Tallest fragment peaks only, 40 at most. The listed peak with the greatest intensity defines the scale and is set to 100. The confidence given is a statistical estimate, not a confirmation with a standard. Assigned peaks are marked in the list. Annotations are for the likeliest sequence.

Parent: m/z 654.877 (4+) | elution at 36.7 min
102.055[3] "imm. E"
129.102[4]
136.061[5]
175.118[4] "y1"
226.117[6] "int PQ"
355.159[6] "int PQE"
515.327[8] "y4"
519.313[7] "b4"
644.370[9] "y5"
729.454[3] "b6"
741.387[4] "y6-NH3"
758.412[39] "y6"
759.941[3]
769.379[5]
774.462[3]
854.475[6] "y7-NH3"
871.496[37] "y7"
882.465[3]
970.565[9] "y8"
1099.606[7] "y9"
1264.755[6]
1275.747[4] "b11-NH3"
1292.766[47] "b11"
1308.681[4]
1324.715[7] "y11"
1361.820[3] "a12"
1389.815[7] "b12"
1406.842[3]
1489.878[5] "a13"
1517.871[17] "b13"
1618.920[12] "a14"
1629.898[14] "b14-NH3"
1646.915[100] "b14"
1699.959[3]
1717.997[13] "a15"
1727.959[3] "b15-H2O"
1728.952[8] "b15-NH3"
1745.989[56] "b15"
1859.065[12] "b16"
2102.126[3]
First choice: RPKHPIKHQGLPQEVLNENLLR - near certain, 99%
Modifications: none; Chemical formula: C116H194N38O31; Calculated monoisotopic mass: 2615.4772 Da; Share of listed intensity explained: 91%; From protein: Alpha-S1-casein (CSN1S1, P02662); Residues: 16-37; Precursor neutral mass: 2615.479 Da

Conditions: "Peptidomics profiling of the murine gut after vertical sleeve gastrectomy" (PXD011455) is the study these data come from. Taxon: Mus musculus. Sample details: extract: 80% acetonitrile supernatant, HLB solid phase extraction, reduced and alkylated peptides. The peptides were analyzed without enzymatic digestion. The instrument used was Q Exactive.